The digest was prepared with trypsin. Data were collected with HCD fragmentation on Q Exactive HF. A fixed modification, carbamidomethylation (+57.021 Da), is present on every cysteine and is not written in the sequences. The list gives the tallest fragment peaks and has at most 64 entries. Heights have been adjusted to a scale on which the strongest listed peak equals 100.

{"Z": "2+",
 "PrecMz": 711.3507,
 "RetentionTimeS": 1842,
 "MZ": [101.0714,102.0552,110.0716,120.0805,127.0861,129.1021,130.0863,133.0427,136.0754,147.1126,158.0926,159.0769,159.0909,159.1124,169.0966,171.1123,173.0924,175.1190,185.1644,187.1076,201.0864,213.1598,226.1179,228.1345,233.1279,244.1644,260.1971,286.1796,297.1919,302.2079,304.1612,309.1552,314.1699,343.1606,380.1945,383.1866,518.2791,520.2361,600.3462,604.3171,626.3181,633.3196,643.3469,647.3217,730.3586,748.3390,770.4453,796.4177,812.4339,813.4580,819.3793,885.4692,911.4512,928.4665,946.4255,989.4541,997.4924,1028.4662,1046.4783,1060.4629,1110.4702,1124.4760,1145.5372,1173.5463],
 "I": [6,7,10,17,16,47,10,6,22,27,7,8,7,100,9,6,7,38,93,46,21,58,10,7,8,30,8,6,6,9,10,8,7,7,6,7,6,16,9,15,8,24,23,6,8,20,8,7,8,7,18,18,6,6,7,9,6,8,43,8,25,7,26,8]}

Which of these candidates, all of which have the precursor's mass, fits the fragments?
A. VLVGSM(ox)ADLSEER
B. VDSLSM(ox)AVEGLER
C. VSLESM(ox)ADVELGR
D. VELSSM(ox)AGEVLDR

Choice A (VLVGSM(ox)ADLSEER). The b and y ions that match come to 8 for A, 3 for B, 2 for C and 1 for D.

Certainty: 99%
Peaks accounted for:
imm. E: 102.0552
y1-NH3: 158.0926
y1: 175.1190
a2: 185.1644
b2: 213.1598
y2: 304.1612
y4: 520.2361
y5: 633.3196
y6: 748.3390
y7: 819.3793
y9-CH4SO: 989.4541
y10-CH4SO: 1046.4783
y10: 1110.4702
y11-CH4SO: 1145.5372